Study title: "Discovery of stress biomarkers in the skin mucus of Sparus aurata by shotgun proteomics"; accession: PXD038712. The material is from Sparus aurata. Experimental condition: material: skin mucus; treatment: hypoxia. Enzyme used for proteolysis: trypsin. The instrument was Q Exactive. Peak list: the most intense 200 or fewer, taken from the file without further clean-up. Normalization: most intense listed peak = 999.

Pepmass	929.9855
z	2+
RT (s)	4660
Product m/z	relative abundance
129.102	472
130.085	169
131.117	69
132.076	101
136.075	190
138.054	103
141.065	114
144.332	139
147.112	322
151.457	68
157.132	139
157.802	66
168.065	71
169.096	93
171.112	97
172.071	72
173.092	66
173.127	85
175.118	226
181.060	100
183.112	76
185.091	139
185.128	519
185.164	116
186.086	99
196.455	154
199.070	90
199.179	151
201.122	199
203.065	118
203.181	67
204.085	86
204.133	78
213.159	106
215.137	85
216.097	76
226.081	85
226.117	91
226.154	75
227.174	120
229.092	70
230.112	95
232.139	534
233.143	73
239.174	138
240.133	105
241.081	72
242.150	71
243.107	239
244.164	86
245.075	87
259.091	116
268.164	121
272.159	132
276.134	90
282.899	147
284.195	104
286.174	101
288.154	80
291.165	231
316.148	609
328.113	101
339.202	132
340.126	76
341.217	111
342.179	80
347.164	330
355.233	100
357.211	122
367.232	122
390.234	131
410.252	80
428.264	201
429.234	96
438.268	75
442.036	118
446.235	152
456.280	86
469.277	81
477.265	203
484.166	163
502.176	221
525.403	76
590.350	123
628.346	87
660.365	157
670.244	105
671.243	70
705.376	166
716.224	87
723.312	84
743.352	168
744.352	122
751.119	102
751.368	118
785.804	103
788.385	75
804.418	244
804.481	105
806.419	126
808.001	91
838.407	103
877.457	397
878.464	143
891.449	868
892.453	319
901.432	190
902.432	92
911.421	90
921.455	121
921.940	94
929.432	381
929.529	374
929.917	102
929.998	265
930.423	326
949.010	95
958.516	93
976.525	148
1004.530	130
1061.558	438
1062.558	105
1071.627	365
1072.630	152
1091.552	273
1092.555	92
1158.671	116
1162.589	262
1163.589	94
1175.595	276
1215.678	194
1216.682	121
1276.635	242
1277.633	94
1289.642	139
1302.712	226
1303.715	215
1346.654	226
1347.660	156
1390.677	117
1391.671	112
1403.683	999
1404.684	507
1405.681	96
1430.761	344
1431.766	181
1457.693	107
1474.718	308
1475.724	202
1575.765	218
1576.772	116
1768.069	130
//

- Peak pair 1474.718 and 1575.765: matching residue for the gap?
  The two peaks differ by 101.047; this matches threonine (T), residue mass 101.048.

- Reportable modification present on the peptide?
  No, there is none to report.

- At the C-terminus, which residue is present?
  Arginine, written R.

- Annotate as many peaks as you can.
  175.118 is y1 +R, 232.139 is y2 +G, 347.164 is y3 +D, 446.235 is y4 +V, 660.365 is y6 +TL, 804.418 is y8 +GS, 891.449 is y9 +S, 1004.530 is y10 +L, 1061.558 is y11 +G, 1175.595 is y12 +N, 1289.642 is y13 +N, 1346.654 is y14 +G, 1403.683 is y15 +G, 1474.718 is y16 +A, 1575.765 is y17 +T, 788.385 is y17^2+, 185.128 is b2 +LA, 284.195 is b3 +V, 456.280 is b5 +TA, 1457.693 is y16-NH3, 367.232 is b4-H2O, 438.268 is b5-H2O, 838.407 is b10-NH3, 157.132 is a2, 186.086 is int. AGG, 229.092 is int. GGN, 230.112 is int. TAG, 272.159 is int. AVT, 429.234 is int. TLVD, 233.143 is y2 M+1, 892.453 is y9 M+1, 1062.558 is y11 M+1, 1347.660 is y14 M+1, 1404.684 is y15 M+1, 1405.681 is y15 M+2, 1475.724 is y16 M+1, 1576.772 is y17 M+1

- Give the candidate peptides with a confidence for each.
  LAVTAGGNNGLSGSTLVDGR (99%)

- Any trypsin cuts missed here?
  Zero.

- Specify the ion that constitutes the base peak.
  m/z 1403.683, ion y15, the last 15 residues (GGNNGLSGSTLVDGR), charge 1+.